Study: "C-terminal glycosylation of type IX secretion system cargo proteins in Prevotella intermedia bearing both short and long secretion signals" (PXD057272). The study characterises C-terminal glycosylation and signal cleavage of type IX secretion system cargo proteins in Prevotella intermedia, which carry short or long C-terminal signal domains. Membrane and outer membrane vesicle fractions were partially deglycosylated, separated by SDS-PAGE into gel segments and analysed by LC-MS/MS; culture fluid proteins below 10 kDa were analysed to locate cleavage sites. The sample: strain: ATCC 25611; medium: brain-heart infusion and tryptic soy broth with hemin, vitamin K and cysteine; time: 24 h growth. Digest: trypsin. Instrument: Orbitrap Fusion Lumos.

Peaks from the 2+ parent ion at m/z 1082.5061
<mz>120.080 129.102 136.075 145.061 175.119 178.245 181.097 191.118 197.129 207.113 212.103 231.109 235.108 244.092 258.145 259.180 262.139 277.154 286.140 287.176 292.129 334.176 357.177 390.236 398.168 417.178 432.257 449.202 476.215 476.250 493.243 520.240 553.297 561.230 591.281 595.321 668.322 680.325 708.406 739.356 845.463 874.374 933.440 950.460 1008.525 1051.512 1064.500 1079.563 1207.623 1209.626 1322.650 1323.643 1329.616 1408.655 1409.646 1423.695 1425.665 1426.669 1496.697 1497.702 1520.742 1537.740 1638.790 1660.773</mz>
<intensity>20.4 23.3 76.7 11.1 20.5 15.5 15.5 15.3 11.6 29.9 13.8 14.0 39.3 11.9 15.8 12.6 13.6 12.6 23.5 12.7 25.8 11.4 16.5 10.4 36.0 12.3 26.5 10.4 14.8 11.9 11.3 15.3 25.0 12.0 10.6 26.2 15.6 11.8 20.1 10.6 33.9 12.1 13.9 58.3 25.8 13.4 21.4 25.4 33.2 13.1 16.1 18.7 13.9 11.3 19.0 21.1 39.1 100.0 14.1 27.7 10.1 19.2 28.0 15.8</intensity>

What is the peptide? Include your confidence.
SFYQTNTDQAYHLYSVAR 0.99

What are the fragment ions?
120.080 is imm F, 136.075 is imm Y, 175.119 is y1, 207.113 is a2, 235.108 is b2, 258.145 is int SVA, 398.168 is b3, 432.257 is y4, 595.321 is y5, 708.406 is y6, 845.463 is y7, 1008.525 is y8, 1079.563 is y9, 1207.623 is y10, 1322.650 is y11, 1323.643 is y11+i, 1423.695 is y12, 1537.740 is y13, 1638.790 is y14

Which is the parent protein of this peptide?
23S rRNA (Uracil(1939)-C(5))-methyltransferase RlmD (CUB97_00835, A0A2M8M6V5), residues 303 to 320 (not unique: other genes encoding it, 13).